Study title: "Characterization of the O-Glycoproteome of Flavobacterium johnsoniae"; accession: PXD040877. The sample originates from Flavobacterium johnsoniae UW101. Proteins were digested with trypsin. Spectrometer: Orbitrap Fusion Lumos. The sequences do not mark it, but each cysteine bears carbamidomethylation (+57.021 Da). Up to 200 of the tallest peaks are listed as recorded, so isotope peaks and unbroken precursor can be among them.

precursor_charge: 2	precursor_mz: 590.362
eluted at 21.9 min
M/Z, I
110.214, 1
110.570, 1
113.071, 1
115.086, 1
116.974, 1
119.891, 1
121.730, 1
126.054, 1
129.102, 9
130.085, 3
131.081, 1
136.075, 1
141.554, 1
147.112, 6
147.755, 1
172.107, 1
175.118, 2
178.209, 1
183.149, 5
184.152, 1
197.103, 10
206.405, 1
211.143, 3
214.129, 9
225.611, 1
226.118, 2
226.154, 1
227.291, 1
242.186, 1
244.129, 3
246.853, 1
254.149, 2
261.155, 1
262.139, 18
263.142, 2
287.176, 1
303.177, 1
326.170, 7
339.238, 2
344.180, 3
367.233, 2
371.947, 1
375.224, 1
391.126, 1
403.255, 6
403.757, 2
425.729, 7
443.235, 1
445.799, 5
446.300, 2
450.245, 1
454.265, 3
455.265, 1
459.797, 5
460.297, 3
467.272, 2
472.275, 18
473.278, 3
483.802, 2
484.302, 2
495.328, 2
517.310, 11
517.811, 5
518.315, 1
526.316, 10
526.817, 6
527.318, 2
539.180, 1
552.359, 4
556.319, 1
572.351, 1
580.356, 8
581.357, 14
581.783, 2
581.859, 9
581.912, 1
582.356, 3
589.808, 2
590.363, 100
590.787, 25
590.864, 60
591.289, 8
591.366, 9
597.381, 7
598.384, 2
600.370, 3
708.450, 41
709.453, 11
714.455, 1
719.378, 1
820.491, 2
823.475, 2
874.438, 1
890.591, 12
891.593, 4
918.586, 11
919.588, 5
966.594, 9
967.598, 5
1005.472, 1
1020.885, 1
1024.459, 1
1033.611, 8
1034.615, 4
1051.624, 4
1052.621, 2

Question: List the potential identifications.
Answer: GRPGVIKPIDK (confident, 99%)

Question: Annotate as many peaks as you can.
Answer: 147.112 -> y1, 262.139 -> y2, 375.224 -> y3, 472.275 -> y4, 600.370 -> y5, 966.594 -> y9, 483.802 -> y9(2+), 214.129 -> b2, 467.272 -> b5, 580.356 -> b6, 708.450 -> b7, 403.255 -> b8(2+), 918.586 -> b9, 459.797 -> b9(2+), 1033.611 -> b10, 517.310 -> b10(2+), 129.102 -> y1-18, 130.085 -> y1-17, 244.129 -> y2-18, 454.265 -> y4-18, 197.103 -> b2-17, 450.245 -> b5-17, 552.359 -> a6, 890.591 -> a9, 581.357 -> parent-18(2+), 590.363 -> parent(2+), 183.149 -> int. PI-28, 211.143 -> int. PI, 226.154 -> int. KP, 242.186 -> int. IK, 254.149 -> int. PGV, 326.170 -> int. PID, 339.238 -> int. IKP, 367.233 -> int. PGVI, 495.328 -> int. PGVIK, 184.152 -> int. PI-28 M+1, 263.142 -> y2 M+1, 403.757 -> b8(2+) M+1, 455.265 -> y4-18 M+1, 460.297 -> b9(2+) M+1, 473.278 -> y4 M+1, 484.302 -> y9(2+) M+1, 517.811 -> b10(2+) M+1, 518.315 -> b10(2+) M+2, 581.859 -> parent-18(2+) M+1, 582.356 -> parent-18(2+) M+2, 590.864 -> parent(2+) M+1, 591.366 -> parent(2+) M+2, 709.453 -> b7 M+1, 891.593 -> a9 M+1, 919.588 -> b9 M+1, 967.598 -> y9 M+1, 1034.615 -> b10 M+1